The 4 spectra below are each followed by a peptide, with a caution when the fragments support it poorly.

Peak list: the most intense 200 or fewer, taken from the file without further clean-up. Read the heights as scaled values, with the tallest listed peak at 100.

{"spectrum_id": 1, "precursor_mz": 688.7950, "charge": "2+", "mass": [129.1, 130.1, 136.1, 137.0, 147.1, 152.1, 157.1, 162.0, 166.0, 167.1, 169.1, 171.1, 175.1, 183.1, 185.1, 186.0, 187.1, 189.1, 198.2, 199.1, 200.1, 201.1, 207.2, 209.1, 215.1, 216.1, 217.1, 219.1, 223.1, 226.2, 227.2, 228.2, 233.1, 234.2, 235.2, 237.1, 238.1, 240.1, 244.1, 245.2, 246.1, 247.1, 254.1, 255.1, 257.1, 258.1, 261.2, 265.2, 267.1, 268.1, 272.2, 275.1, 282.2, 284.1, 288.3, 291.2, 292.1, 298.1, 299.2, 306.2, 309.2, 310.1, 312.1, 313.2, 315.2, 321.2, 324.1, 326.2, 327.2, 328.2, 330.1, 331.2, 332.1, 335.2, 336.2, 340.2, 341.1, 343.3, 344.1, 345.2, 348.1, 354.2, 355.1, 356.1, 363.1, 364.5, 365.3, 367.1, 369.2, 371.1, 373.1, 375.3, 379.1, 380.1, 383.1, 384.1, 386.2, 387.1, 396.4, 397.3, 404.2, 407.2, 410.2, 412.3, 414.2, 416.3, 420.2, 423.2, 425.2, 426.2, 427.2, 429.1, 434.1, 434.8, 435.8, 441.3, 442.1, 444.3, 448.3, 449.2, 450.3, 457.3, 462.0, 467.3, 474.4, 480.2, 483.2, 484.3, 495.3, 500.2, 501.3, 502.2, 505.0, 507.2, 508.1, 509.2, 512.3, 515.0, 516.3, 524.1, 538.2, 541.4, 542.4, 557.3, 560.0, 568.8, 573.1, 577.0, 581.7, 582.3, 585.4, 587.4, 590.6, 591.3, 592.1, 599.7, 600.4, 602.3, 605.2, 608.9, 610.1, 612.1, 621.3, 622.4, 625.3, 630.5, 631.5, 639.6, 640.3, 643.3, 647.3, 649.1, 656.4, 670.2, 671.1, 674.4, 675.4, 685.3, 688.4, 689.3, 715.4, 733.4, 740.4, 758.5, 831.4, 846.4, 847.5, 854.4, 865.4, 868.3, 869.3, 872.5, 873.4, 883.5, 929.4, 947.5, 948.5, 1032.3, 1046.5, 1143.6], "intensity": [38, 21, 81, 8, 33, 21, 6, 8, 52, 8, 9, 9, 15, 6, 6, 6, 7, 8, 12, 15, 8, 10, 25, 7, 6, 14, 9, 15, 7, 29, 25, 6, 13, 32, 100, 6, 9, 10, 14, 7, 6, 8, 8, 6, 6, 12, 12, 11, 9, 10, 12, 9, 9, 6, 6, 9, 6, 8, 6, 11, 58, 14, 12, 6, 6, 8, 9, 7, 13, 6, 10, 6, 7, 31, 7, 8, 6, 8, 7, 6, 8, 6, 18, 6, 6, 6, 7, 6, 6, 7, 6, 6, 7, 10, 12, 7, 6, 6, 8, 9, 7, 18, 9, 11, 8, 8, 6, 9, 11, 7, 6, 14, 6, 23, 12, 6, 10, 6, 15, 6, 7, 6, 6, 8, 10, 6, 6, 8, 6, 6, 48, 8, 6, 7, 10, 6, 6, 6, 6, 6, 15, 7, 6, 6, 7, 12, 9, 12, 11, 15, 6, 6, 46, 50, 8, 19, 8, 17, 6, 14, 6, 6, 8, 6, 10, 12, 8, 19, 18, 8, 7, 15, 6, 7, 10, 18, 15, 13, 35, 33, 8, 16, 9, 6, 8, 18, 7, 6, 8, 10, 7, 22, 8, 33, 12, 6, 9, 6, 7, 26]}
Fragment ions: y(1) +K = 147.1; y(2) +S = 234.2; y(3) +T = 335.2; y(4) +L = 448.3; y(6) +PE = 674.4; b(2) +RS = 244.1; b(3) +T[+79.9663] = 425.2; b(7) = 929.4; y(6)-18 = 656.4; y(8)-98 = 854.4; b(2)-18 = 226.2; b(3)-98 = 327.2; b(3)-18 = 407.2; b(5)-98 = 605.2; b(5)-18 = 685.3; b(7)-98 = 831.4; a(1) = 129.1; a(2) or y(2)-18 = 216.1; y(4) isotope = 449.2
Peptide: RST[+79.9663]PT[+79.9663]PELTSK - tentative, 55%; or RS[+79.9663]T[+79.9663]PTPELTSK - doubtful, 25%; or RS[+79.9663]TPT[+79.9663]PELTSK - doubtful, 15%
The doubt is over which residue is modified.
Measured neutral mass: 1375.575 Da

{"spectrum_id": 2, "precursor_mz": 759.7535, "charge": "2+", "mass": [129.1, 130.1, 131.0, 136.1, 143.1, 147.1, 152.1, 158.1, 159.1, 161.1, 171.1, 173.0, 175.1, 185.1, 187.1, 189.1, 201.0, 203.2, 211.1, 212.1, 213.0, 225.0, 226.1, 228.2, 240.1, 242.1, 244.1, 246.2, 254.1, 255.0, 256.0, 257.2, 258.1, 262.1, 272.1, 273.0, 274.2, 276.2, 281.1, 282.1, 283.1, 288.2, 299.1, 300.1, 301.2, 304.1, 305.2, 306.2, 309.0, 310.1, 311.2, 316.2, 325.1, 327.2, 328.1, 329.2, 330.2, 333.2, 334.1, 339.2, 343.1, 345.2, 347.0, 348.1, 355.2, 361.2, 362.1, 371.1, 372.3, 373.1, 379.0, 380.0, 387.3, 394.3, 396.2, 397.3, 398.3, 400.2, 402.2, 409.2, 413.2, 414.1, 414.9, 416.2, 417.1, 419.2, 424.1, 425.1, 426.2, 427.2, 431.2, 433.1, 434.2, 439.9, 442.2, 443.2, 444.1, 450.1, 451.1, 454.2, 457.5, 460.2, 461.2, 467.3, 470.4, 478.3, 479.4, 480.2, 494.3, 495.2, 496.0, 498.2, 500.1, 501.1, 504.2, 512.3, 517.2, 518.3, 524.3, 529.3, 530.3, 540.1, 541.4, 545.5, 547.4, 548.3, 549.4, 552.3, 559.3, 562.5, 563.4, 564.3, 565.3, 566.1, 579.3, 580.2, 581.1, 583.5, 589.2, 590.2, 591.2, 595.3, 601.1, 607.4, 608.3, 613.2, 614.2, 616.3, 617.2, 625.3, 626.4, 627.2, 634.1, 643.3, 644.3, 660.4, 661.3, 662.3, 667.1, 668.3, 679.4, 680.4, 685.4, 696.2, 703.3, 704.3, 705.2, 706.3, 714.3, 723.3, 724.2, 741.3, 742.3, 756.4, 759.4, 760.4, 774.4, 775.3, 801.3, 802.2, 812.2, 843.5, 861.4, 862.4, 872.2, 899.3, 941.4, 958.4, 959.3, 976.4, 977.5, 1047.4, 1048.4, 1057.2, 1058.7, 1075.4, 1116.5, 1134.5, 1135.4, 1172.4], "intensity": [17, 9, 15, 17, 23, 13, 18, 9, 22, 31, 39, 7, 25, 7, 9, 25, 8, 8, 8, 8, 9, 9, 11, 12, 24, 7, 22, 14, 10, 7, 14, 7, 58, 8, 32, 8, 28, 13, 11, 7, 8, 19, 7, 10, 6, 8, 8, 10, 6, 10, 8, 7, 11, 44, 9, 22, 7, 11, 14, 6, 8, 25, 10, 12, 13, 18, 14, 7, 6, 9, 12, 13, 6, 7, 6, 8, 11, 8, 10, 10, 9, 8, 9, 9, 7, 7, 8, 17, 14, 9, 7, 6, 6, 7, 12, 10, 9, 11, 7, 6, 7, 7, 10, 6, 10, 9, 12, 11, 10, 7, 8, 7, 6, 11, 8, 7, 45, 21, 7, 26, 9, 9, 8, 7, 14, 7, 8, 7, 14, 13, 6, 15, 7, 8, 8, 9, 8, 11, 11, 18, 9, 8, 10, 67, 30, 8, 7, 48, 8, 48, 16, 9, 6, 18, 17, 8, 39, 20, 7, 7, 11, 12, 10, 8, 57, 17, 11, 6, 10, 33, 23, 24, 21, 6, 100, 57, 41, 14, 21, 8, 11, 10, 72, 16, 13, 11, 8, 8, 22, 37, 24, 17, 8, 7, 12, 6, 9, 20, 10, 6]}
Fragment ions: y(1) +R = 175.1; y(6) = 812.2; y(7) +S = 899.3; y(9) +SA = 1057.2; y(9)^2 = 529.3; y(10) +D = 1172.4; b(2) +ST = 189.1; b(3) +S = 276.2; b(4) +A = 347.0; y(2)-98 = 244.1; y(3)-98 = 345.2; y(4)-98 = 460.2; y(6)-98 = 714.3; y(7)-98 = 801.3; y(8)-98 = 872.2; y(9)-98 = 959.3; b(2)-18 = 171.1; b(3)-18 = 258.1; b(4)-18 = 329.2; a(2) = 161.1; a(5) = 434.2; y(7)-98 isotope = 802.2
Peptide: STSADSASS[+79.9663]SDTS[+79.9663]R - leaning, 65%; or STSADSASSS[+79.9663]DTS[+79.9663]R - doubtful, 15%; or STSADSAS[+79.9663]SSDTS[+79.9663]R - doubtful, 10%; or STSADSASS[+79.9663]SDT[+79.9663]SR - doubtful, 5%
The doubt is over which residue is modified.
Measured neutral mass: 1517.492 Da

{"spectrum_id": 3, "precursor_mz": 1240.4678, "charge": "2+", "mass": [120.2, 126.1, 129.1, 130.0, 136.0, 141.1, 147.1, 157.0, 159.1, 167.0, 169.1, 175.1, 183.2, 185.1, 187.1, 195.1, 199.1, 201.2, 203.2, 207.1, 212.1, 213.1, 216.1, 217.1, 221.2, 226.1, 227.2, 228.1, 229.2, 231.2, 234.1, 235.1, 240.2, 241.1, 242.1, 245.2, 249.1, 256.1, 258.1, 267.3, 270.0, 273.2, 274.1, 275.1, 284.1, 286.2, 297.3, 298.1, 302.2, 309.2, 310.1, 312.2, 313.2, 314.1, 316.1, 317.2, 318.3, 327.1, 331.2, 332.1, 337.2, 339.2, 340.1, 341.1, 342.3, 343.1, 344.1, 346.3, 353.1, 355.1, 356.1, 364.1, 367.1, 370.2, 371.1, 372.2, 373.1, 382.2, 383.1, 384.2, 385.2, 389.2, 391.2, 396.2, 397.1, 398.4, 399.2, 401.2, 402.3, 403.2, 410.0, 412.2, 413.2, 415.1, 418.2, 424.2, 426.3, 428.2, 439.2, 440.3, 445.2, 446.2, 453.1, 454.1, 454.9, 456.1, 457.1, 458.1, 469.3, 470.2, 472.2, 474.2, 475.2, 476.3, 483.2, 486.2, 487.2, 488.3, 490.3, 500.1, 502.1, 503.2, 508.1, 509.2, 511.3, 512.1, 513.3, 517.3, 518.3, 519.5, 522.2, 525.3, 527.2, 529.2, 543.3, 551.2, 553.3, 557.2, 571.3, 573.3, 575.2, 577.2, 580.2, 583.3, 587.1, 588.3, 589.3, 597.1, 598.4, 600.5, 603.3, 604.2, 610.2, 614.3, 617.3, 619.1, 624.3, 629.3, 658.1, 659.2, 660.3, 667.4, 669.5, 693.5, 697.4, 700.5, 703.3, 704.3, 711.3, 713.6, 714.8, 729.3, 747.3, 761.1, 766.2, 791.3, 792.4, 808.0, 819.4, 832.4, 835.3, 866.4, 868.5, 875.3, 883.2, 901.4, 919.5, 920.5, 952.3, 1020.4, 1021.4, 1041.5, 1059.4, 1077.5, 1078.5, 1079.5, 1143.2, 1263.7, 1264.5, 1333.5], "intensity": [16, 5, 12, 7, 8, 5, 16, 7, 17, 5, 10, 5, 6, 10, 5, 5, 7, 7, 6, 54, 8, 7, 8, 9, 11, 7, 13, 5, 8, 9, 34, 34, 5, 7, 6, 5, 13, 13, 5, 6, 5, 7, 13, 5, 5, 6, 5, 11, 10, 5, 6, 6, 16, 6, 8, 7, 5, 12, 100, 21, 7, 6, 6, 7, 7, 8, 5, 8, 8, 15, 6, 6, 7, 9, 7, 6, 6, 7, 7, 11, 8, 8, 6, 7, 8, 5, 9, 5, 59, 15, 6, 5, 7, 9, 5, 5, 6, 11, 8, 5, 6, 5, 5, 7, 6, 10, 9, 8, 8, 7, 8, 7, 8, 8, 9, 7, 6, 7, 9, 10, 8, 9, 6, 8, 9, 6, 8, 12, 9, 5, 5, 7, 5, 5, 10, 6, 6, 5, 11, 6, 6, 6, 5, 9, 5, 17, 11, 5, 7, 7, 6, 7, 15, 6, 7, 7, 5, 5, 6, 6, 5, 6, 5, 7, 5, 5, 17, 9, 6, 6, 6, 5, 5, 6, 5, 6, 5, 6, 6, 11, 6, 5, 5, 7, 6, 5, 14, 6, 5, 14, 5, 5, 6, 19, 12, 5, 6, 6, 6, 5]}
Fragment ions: y(1) +K = 147.1; y(2) +S = 234.1; y(3) +P = 331.2; y(4) +A = 402.3; y(5) +D = 517.3; y(6) +A = 588.3; y(7) +D = 703.3; y(8) +E = 832.4; y(9) +S = 919.5; y(10) +T = 1020.4; y(11) +G = 1077.5; b(2) +SF = 235.1; b(3) +F = 382.2; b(4) +T = 483.2; b(5) +D = 598.4; y(1)-18 = 129.1; y(2)-18 = 216.1; y(3)-18 = 313.2; y(4)-18 = 384.2; y(6)-17 = 571.3; y(9)-18 = 901.4; y(11)-18 = 1059.4; b(3)-18 = 364.1; b(5)-18 = 580.2; b(9)-98 = 952.3; a(2) = 207.1; b(2)-18 or y(2)-17 = 217.1; immonium F = 120.2; immonium W = 159.1; y(4) isotope = 403.2; y(7) isotope = 704.3; y(9) isotope = 920.5; y(10) isotope = 1021.4; y(11) isotope = 1078.5
Peptide: SFFTDGS[+79.9663]LDS[+79.9663]WGTSEDADAPSK - fairly confident, 90%
Share of listed intensity explained: 34%
Cleavages seen: 15 of 21
Measured neutral mass: 2478.921 Da
Order not fixed by the main ion series: S1-F2, G6-W11

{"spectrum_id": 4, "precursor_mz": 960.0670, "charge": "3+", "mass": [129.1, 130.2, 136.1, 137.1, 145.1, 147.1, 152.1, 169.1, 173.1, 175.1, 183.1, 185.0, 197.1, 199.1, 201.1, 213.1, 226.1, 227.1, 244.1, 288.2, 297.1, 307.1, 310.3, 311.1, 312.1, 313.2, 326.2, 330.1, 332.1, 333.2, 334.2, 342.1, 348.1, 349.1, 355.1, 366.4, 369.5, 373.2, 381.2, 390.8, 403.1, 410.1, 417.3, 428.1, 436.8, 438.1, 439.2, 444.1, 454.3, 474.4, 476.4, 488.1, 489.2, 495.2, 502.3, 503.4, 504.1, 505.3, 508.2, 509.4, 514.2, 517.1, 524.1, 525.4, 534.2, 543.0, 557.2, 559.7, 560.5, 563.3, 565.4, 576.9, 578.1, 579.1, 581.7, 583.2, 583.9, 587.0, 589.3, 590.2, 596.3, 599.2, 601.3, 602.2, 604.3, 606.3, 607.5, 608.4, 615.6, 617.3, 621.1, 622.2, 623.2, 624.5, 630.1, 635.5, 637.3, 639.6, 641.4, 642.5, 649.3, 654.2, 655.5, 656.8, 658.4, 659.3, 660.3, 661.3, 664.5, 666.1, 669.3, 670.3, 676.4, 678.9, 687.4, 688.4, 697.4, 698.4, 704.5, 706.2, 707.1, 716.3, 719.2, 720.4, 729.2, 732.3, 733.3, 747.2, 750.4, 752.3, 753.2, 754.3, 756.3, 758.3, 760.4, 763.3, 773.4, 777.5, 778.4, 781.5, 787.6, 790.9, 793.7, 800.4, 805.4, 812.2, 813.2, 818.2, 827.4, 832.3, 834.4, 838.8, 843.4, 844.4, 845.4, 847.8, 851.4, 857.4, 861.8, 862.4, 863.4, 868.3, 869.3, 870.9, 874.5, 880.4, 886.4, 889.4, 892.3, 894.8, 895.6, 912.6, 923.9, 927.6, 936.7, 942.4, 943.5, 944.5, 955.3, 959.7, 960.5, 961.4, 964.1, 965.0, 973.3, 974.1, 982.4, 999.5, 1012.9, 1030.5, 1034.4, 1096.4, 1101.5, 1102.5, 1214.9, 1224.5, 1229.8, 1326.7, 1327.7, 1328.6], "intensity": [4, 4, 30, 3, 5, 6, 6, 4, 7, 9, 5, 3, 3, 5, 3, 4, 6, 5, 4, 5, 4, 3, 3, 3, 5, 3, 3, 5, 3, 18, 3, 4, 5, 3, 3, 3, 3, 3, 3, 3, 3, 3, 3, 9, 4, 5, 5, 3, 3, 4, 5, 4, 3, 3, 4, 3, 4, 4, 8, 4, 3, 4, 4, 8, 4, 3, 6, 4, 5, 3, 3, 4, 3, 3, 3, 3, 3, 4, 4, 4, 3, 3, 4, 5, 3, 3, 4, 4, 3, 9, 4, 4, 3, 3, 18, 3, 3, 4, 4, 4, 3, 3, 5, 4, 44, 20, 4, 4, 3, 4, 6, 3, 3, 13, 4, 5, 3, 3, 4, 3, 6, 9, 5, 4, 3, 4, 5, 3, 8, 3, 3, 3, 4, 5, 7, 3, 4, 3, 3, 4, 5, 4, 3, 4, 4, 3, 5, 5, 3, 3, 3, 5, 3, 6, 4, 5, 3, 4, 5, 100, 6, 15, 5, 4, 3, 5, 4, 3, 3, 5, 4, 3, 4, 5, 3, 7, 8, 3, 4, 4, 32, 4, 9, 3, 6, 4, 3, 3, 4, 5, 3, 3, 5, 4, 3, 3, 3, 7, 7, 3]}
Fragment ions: y(1) +R = 175.1; y(3) +SA = 333.2; y(6) +PLD = 658.4; y(7) +D = 773.4; y(9) +GL = 943.5; y(10) +S = 1030.5; y(14) = 1326.7; b(2) +TA = 173.1; b(3) +A = 244.1; b(5) +PS[+79.9663] = 508.2; b(17)^3 = 617.3; y(8)-18 = 868.3; b(10)-98^2 = 525.4; y(6) isotope = 659.3; y(8)-18 isotope = 869.3; y(9) isotope = 944.5; y(14) isotope = 1327.7
Peptide: TAAPS[+79.9663]PDRRDS[+79.9663]AS[+79.9663]PGAASGLDPLDSAR - fairly confident, 85%; or TAAPS[+79.9663]PDRRDSAS[+79.9663]PGAAS[+79.9663]GLDPLDSAR - doubtful, 5%
The doubt is over which residue is modified.
Share of listed intensity explained: 17%
Cleavages seen: 10 of 26
Measured neutral mass: 2877.179 Da
Order not fixed by the main ion series: T1-A2, P4-S5, P6-S13, P14-A17, G19-L20, P22-D24, S25-A26

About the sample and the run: Source species: Mus musculus. MS used: Orbitrap Fusion Lumos. The fragment scans are low resolution (about ±0.5 m/z).